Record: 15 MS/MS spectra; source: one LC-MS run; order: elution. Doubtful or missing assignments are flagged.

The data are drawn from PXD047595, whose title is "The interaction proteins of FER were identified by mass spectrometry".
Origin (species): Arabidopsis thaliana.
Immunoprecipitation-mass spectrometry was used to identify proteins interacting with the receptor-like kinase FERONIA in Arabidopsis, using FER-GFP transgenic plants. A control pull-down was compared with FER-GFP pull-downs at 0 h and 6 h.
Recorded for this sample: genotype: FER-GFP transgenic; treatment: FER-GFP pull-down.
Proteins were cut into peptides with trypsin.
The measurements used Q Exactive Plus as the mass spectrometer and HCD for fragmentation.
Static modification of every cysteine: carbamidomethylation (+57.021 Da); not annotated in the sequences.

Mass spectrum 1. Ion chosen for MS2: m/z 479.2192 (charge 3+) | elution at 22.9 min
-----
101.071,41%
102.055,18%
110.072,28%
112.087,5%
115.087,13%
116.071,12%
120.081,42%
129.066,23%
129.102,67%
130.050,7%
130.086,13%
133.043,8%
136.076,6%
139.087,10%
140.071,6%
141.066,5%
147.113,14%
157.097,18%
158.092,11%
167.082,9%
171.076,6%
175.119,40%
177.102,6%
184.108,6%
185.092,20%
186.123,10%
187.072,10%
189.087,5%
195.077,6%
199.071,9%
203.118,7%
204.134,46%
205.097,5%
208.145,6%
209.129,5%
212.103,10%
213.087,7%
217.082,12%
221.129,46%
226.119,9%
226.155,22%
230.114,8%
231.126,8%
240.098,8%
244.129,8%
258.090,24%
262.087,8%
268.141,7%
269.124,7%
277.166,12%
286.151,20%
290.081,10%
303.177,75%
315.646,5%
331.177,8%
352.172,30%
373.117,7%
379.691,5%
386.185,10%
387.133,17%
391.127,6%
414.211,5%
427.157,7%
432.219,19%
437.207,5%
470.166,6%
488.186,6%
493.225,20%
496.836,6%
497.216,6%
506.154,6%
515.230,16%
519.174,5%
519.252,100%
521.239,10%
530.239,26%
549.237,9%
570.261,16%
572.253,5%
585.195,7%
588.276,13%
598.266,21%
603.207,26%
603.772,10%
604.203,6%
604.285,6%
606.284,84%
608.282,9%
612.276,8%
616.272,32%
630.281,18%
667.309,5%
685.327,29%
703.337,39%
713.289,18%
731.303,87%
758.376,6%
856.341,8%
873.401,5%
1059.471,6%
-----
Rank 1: GATFGEDKHSSDGK
Confidence: 99%
Competing matches: -
Annotation:
147.113	y1
204.134	y2
493.225	y5
630.281	y6
315.646	y6^2
758.376	y7
379.691	y7^2
873.401	y8
437.207	y8^2
1059.471	y10
530.239	y10^2
603.772	y11^2
129.066	b2
230.114	b3
129.102	y1-H2O
130.086	y1-NH3
186.123	y2-H2O
612.276	y6-H2O
212.103	b3-H2O
101.071	a2
427.157	HSSD internal
102.055	immonium E
110.072	immonium H
120.081	immonium F

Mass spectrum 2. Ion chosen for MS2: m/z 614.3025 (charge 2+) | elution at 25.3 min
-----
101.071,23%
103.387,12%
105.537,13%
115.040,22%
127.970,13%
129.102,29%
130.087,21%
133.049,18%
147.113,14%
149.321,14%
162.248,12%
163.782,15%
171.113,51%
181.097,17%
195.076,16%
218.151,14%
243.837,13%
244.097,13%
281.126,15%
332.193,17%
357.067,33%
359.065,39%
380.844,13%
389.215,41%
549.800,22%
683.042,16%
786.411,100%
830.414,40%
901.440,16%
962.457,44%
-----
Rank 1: not identified

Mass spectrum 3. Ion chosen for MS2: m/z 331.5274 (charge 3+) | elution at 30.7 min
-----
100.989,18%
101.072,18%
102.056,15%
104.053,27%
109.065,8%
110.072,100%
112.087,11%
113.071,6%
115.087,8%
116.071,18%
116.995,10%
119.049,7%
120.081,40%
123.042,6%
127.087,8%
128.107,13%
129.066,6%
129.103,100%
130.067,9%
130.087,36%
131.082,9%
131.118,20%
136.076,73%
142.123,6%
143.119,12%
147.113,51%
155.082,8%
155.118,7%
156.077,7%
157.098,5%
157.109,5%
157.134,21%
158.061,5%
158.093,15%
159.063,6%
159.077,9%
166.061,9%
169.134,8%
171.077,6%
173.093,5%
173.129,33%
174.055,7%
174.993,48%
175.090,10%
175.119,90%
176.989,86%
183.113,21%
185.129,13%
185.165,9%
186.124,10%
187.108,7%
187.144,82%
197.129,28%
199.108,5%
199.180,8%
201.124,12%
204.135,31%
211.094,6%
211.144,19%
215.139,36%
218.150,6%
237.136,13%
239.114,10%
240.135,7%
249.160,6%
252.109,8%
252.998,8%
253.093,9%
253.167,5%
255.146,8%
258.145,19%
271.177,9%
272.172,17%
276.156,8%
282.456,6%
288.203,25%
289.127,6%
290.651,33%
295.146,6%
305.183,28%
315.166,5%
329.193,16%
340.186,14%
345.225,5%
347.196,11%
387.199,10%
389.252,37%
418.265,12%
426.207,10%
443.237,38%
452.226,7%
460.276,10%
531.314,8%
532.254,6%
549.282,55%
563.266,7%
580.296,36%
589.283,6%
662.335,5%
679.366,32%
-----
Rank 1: VTIVHNGPR
Confidence: 95%
Competing matches: -
Annotation:
175.119	y1
272.172	y2
329.193	y3
443.237	y4
580.296	y5
290.651	y5^2
679.366	y6
340.186	y6^2
201.124	b2
157.109	y1-H2O
158.093	y1-NH3
255.146	y2-NH3
426.207	y4-NH3
563.266	y5-NH3
662.335	y6-NH3
183.113	b2-H2O
173.129	a2
110.072	immonium H
112.087	immonium R-NH3

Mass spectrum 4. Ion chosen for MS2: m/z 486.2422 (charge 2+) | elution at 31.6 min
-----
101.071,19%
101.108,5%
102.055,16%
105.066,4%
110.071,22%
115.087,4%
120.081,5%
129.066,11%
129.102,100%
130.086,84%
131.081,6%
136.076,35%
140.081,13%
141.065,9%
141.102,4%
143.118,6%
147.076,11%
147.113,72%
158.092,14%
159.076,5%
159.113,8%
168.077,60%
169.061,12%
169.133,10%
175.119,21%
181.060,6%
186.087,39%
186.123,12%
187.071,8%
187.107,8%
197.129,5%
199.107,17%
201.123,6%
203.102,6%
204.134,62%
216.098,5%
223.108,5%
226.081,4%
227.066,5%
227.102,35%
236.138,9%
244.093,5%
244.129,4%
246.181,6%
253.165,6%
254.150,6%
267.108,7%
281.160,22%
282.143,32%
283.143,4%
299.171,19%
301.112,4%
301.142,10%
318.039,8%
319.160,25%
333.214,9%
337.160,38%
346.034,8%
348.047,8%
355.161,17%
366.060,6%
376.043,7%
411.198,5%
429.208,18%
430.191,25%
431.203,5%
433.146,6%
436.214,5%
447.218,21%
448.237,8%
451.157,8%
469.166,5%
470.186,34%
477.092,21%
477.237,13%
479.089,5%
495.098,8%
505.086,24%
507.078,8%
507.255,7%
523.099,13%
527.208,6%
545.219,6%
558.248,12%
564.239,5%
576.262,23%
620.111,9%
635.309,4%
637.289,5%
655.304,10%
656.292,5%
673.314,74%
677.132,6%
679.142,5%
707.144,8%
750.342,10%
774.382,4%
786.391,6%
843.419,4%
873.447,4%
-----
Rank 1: no reliable match

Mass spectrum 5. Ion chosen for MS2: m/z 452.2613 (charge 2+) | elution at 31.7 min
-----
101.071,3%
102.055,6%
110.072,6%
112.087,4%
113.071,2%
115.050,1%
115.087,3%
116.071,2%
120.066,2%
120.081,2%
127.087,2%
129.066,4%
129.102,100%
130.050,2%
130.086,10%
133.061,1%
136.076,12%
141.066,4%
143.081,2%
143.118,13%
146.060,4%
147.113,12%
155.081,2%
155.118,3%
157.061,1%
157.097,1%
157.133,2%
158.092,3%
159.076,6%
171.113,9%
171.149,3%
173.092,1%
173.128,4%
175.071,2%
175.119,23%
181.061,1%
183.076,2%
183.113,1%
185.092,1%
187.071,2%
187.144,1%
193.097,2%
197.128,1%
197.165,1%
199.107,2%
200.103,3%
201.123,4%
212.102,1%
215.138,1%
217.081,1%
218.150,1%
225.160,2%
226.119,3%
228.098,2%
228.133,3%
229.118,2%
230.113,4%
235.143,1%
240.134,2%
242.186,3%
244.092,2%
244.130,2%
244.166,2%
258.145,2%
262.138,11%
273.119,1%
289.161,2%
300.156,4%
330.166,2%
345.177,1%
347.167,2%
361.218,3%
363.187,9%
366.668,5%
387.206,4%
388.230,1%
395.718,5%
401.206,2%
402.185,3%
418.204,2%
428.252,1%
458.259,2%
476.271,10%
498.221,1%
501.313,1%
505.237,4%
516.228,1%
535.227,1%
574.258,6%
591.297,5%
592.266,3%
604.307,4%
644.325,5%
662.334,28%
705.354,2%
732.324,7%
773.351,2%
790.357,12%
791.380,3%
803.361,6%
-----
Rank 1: LKADLTDK
Confidence: 98%
Competing matches: -
Annotation:
147.113	y1
262.138	y2
363.187	y3
476.271	y4
591.297	y5
662.334	y6
395.718	y7^2
242.186	b2
428.252	b4
129.102	y1-H2O
130.086	y1-NH3
244.130	y2-H2O
345.177	y3-H2O
458.259	y4-H2O
644.325	y6-H2O
387.206	y7-NH3^2
225.160	b2-NH3
300.156	ADL internal
330.166	DLT internal
401.206	ADLT internal

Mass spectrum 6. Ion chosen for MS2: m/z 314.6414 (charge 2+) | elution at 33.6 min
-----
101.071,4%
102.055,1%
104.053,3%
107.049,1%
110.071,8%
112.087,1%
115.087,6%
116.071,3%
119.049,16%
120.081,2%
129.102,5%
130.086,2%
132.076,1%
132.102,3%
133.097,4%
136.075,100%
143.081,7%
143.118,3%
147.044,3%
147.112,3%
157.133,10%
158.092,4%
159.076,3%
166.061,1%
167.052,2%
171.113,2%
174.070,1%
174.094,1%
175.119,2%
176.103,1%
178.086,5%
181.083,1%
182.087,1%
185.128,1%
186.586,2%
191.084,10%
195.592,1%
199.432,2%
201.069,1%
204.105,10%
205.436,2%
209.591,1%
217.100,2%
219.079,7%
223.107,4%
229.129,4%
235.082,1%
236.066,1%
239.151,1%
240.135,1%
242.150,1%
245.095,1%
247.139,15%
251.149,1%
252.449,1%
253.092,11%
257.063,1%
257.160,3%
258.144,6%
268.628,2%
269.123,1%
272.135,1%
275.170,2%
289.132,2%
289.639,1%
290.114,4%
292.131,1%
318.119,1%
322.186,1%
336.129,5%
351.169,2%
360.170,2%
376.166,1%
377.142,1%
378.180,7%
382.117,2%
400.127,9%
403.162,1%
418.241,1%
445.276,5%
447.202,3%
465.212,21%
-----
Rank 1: unassigned

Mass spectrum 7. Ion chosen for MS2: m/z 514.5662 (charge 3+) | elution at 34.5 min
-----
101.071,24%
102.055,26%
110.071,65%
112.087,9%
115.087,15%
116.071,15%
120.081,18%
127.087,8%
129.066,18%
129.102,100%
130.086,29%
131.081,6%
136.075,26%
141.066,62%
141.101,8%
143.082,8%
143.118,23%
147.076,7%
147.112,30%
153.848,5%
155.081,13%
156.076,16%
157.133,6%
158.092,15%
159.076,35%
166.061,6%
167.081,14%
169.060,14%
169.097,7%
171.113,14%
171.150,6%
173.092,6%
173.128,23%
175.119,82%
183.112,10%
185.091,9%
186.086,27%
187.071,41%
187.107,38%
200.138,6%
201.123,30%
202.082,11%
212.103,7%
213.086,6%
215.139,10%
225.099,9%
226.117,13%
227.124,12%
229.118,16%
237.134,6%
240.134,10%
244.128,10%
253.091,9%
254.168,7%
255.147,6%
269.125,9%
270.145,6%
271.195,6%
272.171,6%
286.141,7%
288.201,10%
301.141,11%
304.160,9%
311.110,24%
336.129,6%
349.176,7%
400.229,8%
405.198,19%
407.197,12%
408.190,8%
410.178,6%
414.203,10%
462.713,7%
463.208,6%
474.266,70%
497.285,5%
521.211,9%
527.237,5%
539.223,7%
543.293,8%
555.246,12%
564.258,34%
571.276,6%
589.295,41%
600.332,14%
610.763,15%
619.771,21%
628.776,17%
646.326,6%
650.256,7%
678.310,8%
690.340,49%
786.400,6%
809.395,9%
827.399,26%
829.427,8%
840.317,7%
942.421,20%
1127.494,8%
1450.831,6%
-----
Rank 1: none found

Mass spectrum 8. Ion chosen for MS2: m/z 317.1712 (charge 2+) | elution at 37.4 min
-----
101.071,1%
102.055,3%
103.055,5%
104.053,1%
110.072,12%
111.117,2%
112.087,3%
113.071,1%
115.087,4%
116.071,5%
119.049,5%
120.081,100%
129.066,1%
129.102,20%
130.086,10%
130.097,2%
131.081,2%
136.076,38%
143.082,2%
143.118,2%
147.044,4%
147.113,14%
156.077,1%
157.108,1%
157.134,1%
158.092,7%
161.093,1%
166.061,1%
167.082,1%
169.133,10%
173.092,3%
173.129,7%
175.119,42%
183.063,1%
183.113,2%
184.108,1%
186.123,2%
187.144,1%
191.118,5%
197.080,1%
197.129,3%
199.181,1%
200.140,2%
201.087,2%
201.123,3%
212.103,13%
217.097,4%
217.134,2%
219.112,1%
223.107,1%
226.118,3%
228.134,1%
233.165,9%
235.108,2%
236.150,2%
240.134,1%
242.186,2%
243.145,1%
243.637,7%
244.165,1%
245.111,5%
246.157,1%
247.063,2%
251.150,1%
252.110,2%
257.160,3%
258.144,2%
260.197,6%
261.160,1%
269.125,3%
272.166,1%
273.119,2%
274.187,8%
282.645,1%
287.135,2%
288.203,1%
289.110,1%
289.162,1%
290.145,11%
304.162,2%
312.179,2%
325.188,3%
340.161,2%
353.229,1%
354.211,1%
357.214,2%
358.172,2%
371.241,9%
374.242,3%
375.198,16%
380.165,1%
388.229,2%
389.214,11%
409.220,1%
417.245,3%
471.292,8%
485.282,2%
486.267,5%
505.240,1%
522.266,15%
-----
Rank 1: no confident match

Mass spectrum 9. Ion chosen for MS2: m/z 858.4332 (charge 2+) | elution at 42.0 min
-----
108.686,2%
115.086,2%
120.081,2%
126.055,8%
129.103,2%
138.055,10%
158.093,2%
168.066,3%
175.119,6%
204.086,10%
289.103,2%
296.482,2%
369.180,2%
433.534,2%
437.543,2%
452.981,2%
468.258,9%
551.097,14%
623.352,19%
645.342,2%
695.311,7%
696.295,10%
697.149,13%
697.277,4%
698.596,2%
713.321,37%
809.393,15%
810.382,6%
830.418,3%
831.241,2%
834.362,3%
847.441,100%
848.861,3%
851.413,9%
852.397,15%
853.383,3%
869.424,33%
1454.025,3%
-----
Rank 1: no peptide assigned

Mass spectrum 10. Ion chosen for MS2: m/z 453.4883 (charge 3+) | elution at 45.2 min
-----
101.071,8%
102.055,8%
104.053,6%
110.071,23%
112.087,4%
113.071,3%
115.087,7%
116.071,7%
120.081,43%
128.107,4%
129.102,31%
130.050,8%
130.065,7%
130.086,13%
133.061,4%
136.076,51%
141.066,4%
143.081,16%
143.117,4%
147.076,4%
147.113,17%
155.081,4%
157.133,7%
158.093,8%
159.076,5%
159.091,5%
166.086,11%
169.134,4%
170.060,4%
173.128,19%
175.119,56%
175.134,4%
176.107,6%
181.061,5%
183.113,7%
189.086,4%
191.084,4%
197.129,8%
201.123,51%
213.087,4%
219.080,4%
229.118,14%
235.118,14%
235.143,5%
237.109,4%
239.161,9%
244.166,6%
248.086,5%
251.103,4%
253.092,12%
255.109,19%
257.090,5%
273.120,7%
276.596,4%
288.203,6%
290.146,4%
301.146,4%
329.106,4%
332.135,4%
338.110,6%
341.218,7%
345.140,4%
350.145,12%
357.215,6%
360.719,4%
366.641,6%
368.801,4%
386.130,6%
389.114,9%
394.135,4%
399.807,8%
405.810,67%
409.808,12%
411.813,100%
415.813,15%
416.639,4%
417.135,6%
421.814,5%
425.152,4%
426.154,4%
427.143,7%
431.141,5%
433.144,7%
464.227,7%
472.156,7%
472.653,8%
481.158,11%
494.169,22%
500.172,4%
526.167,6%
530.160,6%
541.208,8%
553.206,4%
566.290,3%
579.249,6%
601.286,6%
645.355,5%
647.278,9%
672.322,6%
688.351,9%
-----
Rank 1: none found

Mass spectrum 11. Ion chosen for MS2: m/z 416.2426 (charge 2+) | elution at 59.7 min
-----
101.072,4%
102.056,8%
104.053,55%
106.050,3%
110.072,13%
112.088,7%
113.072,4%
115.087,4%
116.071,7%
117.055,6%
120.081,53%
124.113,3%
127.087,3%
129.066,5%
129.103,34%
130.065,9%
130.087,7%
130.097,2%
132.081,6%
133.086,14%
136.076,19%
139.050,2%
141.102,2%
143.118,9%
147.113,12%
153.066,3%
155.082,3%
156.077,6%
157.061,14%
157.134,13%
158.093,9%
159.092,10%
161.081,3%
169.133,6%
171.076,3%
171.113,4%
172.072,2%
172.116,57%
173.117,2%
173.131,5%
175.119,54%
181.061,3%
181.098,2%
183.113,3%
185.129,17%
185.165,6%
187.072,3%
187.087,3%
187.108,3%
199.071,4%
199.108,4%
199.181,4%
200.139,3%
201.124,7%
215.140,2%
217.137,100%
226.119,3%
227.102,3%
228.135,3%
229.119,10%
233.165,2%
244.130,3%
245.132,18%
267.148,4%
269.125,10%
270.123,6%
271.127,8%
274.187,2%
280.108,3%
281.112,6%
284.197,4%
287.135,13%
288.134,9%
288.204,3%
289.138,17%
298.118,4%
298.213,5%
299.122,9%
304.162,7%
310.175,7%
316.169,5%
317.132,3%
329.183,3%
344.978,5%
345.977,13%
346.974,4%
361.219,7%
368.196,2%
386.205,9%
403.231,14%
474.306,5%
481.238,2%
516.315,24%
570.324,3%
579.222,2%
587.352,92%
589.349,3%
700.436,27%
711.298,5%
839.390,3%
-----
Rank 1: MLADILR
Confidence: 65%
Competing matches: -
Annotation:
175.119	y1
288.204	y2
516.315	y4
587.352	y5
700.436	y6
245.132	b2
316.169	b3
158.093	y1-NH3
570.324	y5-NH3
217.137	a2
104.053	immonium M
112.088	immonium R-NH3

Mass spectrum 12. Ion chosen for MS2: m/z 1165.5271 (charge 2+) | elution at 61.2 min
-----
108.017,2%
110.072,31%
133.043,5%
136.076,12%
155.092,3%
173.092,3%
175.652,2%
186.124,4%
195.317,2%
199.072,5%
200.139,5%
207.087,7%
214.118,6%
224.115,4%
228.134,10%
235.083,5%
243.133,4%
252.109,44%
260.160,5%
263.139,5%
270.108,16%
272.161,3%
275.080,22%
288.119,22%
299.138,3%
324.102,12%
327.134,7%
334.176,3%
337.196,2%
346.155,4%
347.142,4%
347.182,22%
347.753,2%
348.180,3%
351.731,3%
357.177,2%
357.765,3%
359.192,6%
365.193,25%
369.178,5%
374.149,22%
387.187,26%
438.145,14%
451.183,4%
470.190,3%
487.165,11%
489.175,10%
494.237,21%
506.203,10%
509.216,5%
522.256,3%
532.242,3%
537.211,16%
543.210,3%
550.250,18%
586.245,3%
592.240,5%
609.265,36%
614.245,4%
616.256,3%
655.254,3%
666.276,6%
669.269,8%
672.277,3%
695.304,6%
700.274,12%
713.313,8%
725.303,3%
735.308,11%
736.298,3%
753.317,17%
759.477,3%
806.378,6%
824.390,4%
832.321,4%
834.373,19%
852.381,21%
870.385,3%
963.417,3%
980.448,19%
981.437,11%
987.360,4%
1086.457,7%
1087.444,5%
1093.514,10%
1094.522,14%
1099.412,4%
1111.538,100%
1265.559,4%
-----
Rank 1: unassigned

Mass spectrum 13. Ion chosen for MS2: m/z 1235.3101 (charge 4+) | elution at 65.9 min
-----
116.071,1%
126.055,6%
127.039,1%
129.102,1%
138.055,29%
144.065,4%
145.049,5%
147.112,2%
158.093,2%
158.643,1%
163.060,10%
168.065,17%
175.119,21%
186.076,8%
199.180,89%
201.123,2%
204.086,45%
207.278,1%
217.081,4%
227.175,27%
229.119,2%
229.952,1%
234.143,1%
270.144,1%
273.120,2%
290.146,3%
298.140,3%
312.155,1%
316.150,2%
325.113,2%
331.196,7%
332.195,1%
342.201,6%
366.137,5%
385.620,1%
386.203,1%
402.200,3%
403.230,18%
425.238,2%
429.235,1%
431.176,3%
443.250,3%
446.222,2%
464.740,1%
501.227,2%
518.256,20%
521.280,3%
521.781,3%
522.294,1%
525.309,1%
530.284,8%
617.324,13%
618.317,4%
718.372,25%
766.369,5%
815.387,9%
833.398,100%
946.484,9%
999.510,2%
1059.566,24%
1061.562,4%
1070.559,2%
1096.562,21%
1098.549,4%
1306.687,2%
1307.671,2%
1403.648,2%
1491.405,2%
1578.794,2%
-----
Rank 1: unknown

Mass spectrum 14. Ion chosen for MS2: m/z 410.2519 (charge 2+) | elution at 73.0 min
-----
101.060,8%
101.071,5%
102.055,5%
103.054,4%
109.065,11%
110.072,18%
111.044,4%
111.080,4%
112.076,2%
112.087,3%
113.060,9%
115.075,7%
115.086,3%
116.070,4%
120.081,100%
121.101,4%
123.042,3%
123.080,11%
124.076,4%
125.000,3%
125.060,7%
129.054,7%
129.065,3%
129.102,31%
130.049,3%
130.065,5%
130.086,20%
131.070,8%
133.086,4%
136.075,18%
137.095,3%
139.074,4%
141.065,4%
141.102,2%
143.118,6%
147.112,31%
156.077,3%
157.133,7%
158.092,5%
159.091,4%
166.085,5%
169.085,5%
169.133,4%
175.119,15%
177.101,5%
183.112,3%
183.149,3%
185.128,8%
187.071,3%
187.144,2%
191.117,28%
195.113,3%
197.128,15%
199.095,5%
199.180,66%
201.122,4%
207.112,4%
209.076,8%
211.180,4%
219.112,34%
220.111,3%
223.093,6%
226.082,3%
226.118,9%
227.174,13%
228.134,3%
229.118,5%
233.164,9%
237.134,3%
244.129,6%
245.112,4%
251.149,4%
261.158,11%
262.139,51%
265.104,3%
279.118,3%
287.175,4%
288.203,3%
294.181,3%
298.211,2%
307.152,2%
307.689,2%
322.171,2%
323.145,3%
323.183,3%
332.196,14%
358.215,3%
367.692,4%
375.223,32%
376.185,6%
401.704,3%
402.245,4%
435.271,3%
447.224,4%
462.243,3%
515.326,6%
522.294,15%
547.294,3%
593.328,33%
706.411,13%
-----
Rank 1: LLAFLDK
Confidence: 95%
Competing matches: -
Annotation:
147.112	y1
262.139	y2
375.223	y3
522.294	y4
593.328	y5
706.411	y6
227.174	b2
298.211	b3
129.102	y1-H2O
130.086	y1-NH3
244.129	y2-H2O
245.112	y2-NH3
199.180	a2
157.133	LA-CO internal
185.128	LA internal
191.117	AF-CO internal
201.122	LD-CO internal
219.112	AF internal
229.118	LD internal
233.164	FL-CO internal
261.158	FL internal
332.196	LAF internal
376.185	FLD internal
447.224	AFLD internal
120.081	immonium F

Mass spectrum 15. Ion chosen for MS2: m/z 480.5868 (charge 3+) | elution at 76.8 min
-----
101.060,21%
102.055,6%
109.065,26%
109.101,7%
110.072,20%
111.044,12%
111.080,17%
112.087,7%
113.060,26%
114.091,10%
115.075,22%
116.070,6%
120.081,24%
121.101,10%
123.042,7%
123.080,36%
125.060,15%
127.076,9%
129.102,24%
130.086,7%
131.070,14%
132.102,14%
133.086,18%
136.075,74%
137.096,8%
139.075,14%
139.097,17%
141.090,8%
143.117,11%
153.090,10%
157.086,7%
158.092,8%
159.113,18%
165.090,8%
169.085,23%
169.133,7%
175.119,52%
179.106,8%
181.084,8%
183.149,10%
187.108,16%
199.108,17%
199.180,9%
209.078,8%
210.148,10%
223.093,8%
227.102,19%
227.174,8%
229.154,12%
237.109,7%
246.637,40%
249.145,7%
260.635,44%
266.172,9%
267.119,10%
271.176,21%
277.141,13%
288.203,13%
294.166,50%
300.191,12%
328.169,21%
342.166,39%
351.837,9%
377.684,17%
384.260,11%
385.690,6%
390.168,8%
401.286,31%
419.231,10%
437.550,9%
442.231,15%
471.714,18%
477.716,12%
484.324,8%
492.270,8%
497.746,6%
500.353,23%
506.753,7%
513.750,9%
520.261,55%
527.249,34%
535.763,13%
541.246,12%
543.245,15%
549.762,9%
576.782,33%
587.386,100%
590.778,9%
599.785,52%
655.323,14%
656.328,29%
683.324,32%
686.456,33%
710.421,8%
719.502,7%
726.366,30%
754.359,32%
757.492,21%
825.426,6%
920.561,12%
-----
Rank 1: no reliable match
A peptide near this m/z would explain some peaks: RHPEYAVSVLLR, 3+, precursor 480.61. Ions: y1 175.119, y2 288.203, b2 294.166, y3 401.286, y4 500.353, b4 520.261, y5 587.386, b5 683.324, y6 686.456, b6 754.359, y7 757.492, y8 920.561